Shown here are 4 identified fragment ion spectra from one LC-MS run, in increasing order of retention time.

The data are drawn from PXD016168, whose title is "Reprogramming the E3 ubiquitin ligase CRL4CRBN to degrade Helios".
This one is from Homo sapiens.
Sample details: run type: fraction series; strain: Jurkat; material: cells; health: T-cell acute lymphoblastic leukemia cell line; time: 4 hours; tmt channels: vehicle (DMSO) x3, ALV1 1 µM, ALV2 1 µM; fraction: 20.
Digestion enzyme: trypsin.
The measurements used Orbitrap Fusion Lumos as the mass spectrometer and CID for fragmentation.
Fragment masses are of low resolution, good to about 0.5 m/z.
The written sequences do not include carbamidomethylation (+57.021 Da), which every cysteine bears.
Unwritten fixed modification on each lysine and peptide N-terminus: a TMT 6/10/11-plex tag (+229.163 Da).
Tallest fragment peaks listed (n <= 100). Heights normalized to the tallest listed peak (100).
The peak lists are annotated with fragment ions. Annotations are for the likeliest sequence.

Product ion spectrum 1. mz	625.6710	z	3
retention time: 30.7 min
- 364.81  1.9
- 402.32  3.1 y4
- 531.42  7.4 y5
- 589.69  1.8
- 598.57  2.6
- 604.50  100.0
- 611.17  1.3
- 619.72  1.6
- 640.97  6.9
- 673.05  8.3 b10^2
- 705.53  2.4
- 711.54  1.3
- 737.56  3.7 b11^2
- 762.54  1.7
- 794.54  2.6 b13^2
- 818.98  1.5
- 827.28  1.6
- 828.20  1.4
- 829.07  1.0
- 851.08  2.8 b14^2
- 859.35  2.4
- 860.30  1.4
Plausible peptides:
#1 TIQRPVTM[+15.9949]GDEGGLR (fairly high)

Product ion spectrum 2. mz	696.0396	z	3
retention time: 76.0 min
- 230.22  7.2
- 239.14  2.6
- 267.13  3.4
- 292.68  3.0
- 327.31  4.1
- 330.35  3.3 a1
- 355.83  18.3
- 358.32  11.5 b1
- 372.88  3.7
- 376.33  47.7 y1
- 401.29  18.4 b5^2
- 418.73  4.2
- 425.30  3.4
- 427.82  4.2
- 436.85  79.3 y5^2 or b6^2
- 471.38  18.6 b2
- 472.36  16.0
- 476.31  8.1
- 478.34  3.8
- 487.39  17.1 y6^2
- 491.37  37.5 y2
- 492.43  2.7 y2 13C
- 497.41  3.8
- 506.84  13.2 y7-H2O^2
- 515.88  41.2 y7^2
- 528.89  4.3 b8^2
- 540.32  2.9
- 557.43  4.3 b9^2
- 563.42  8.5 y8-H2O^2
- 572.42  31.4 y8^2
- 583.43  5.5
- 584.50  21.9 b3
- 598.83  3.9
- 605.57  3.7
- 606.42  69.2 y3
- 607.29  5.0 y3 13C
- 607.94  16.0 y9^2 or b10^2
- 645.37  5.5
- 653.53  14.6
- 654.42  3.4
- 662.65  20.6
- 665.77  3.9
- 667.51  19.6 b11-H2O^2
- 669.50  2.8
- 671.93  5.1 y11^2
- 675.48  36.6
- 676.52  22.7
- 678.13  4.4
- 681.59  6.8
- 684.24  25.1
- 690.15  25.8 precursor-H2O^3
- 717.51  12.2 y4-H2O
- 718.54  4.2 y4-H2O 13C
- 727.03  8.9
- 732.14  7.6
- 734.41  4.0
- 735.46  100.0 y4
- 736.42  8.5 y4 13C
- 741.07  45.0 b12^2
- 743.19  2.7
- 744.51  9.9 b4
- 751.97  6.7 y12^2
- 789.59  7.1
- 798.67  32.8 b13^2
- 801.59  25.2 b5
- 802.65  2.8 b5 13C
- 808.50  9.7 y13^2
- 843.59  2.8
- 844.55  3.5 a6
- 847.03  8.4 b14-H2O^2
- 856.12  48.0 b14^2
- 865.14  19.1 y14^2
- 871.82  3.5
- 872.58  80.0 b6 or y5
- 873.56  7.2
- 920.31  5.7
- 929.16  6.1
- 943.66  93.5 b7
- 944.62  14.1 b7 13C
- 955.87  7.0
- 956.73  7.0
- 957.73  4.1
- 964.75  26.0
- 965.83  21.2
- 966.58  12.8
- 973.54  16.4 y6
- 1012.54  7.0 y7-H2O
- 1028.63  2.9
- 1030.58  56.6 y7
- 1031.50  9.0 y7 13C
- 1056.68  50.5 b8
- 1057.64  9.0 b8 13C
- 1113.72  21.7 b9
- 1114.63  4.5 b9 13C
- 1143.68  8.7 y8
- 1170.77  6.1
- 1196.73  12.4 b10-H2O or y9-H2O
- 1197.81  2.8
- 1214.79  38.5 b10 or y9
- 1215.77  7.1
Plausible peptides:
#1 QLLCGAAIGTHEDDK (high)

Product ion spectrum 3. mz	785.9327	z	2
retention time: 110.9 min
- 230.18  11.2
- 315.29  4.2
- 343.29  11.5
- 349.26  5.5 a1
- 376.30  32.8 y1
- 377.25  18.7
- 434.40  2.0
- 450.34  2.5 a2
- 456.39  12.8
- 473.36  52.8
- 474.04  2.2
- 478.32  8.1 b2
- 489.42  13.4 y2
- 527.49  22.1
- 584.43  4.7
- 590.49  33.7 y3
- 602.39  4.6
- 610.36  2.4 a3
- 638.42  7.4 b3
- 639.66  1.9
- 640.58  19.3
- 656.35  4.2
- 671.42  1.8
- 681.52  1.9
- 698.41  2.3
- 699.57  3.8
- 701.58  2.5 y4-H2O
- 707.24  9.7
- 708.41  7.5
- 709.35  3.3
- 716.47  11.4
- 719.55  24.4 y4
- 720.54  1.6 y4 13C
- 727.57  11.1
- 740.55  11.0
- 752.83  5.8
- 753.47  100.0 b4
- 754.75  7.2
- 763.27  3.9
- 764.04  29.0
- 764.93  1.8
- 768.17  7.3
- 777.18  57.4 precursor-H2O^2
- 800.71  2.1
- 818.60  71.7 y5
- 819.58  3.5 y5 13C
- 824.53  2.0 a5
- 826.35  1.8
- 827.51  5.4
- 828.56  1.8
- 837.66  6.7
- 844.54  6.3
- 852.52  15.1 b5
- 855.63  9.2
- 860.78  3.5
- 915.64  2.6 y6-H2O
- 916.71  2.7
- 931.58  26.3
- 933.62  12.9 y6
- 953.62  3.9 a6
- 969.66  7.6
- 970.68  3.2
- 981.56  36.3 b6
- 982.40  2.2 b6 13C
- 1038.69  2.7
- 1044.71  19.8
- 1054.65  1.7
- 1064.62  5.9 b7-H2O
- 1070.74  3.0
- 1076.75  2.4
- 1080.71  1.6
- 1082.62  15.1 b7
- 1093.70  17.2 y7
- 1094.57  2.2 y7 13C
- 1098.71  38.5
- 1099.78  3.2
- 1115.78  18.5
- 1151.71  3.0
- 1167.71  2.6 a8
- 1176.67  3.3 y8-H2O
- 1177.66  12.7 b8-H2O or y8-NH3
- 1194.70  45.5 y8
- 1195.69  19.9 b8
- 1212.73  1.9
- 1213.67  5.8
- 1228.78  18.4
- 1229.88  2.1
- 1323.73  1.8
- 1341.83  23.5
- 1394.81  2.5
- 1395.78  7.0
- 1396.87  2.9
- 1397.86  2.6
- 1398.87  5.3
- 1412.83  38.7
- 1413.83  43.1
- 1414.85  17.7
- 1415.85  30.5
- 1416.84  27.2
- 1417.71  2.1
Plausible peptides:
#1 FTCDVETLK (high)

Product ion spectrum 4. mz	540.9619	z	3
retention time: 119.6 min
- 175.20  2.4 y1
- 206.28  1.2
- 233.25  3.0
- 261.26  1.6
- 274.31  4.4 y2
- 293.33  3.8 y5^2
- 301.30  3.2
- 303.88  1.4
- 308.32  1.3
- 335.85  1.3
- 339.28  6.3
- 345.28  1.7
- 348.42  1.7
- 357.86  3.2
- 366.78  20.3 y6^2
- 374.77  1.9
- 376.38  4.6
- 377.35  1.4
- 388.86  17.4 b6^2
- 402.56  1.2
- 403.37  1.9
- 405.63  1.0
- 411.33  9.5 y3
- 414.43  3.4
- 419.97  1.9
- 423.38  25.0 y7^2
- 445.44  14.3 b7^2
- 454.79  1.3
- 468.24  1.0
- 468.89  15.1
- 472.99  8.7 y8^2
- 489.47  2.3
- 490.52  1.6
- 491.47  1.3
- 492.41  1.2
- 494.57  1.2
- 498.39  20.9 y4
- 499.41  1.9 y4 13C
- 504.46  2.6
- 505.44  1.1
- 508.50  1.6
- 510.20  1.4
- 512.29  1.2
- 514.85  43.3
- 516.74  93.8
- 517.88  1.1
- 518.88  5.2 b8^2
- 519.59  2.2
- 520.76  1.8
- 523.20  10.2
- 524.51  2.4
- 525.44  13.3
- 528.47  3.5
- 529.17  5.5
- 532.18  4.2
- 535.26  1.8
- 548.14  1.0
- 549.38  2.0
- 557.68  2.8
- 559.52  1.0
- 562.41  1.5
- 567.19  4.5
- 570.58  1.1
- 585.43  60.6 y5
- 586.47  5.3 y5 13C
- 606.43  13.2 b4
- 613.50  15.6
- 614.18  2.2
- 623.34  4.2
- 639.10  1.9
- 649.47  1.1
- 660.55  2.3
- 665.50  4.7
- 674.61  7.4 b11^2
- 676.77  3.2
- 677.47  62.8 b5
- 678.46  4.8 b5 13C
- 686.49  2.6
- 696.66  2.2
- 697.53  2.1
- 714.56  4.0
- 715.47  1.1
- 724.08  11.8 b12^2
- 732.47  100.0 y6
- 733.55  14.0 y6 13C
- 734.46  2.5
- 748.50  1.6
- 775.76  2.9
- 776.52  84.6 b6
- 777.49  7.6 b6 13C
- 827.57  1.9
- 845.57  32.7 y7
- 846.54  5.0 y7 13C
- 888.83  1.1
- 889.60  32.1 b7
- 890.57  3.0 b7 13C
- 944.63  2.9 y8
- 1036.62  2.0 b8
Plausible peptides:
#1 DGFGAVLFSSHVR (high)